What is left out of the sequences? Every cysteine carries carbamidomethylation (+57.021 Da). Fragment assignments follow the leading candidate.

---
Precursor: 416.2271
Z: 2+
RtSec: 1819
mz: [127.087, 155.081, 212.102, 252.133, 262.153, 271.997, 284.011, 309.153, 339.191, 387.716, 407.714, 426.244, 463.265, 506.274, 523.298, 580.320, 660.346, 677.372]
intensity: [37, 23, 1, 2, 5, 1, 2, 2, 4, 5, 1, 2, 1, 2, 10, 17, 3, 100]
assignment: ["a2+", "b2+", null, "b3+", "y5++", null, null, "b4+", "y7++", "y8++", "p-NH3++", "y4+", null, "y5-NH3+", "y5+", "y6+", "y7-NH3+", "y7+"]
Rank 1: GPPGPPGPR [0.99]
Mods: none; Formula: C37H58N12O10; Mass error: -0.3 ppm; Intensity explained: 97%; Cleavages seen: 5 of 8; Measured neutral mass: 830.440 Da; Order taken from the database: P6-R9

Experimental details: This one is from Homo sapiens. Fragmented using HCD.